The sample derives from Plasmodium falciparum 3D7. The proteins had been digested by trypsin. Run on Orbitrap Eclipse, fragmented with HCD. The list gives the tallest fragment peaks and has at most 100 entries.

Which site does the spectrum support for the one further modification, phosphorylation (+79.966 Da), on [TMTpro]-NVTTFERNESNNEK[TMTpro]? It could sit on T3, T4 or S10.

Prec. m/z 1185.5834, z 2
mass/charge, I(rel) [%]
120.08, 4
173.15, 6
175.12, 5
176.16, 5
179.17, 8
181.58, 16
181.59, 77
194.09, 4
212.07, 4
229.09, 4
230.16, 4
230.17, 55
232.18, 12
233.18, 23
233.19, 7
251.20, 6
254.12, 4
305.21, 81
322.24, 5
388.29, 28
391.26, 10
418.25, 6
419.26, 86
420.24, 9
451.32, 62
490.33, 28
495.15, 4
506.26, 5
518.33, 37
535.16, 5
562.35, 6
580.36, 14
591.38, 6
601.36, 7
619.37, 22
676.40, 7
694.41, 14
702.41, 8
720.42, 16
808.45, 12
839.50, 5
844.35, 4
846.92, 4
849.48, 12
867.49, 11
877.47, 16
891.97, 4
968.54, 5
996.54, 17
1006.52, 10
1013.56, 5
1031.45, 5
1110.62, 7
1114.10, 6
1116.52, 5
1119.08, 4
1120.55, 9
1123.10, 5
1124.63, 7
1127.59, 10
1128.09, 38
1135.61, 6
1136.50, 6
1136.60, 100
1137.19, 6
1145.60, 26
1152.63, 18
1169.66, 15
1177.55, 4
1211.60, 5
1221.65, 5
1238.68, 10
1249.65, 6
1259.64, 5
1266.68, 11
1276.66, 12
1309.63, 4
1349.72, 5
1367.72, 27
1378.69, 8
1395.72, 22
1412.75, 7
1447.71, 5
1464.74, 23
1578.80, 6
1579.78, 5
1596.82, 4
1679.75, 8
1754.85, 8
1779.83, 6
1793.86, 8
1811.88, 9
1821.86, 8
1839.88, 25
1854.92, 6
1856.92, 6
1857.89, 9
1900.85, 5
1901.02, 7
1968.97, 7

Site assignment: S10 ([TMTpro]-NVTTFERNES[Phospho]NNEK[TMTpro]). On the basis of b6 at 996.54, b7 at 1152.63 and b9 at 1395.72, the site that fits is S10, not T4. The observation of b3 at 619.37, b7 at 1152.63 and b9 at 1395.72 is consistent with S10 and inconsistent with T3.

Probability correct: 0.99
Assigned peaks: 120.08 -> immonium F | 229.09 -> NN internal | 305.21 -> intact tag | 391.26 -> a1 | 419.26 -> b1 | 451.32 -> y1 | 490.33 -> a2 | 518.33 -> b2 | 562.35 -> y2-H2O | 580.36 -> y2 | 591.38 -> a3 | 601.36 -> b3-H2O | 619.37 -> b3 | 676.40 -> y3-H2O | 694.41 -> y3 | 702.41 -> b4-H2O | 720.42 -> b4 | 808.45 -> y4 | 839.50 -> a5 | 846.92 -> b12-H3PO4++ | 849.48 -> b5-H2O | 867.49 -> b5 | 877.47 -> y5-H3PO4 | 968.54 -> a6 | 996.54 -> b6 | 1006.52 -> y6-H3PO4 | 1120.55 -> y7-H3PO4 | 1124.63 -> a7 | 1135.61 -> b7-NH3 | 1136.60 -> precursor-H3PO4++ | 1152.63 -> b7 | 1238.68 -> a8 | 1249.65 -> b8-NH3 | 1266.68 -> b8 | 1276.66 -> y8-H3PO4 | 1367.72 -> a9 | 1378.69 -> b9-NH3 | 1395.72 -> b9 | 1464.74 -> b10-H3PO4 | 1754.85 -> y12-H3PO4 | 1821.86 -> b13-H3PO4